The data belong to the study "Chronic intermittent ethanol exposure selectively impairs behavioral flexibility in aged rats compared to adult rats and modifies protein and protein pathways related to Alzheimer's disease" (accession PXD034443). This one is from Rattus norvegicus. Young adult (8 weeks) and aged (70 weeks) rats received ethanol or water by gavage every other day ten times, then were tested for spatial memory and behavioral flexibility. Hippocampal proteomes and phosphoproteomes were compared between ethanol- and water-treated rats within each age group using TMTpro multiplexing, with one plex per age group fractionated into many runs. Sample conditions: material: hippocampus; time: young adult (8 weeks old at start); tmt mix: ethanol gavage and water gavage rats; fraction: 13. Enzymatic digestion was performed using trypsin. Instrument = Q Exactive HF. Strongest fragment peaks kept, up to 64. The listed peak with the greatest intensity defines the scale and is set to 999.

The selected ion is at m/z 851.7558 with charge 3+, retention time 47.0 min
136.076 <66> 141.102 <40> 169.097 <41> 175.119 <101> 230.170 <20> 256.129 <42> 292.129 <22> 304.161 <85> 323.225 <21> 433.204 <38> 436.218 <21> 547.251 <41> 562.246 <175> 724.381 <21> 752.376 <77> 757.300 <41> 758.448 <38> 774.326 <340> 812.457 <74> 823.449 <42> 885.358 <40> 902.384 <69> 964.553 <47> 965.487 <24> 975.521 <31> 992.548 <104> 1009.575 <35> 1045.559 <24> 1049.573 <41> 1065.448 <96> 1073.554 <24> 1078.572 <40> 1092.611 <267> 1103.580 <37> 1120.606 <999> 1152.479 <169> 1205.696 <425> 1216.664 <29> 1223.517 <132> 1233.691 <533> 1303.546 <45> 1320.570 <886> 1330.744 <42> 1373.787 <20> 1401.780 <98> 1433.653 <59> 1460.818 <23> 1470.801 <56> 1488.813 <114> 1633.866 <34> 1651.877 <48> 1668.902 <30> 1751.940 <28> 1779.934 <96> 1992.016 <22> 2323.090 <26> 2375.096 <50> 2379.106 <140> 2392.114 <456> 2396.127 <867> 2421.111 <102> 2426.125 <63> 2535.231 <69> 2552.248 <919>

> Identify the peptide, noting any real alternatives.
[TMTpro]-ARPEAYQIPASYQPDEEER [99%]

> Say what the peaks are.
175.119: y1, 304.161: y2, 433.204: y3, 562.246: y4, 774.326: y6, 902.384: y7, 1065.448: y8, 1152.479: y9, 1223.517: y10, 1320.570: y11, 1433.653: y12, 758.448: b4, 992.548: b6, 1120.606: b7, 1233.691: b8, 1330.744: b9, 1401.780: b10, 1488.813: b11, 1651.877: b12, 1779.934: b13, 1992.016: b15, 757.300: y6-NH3, 885.358: y7-NH3, 1303.546: y11-NH3, 812.457: b5-NH3, 975.521: b6-NH3, 1103.580: b7-NH3, 1216.664: b8-NH3, 1470.801: b11-H2O, 1633.866: b12-H2O, 964.553: a6, 1092.611: a7, 1205.696: a8, 1373.787: a10, 1460.818: a11, 1751.940: a13, 141.102: PA-CO internal, 169.097: PA internal, 256.129: PAS internal, 292.129: YQ internal, 547.251: PASYQ internal, 136.076: immonium Y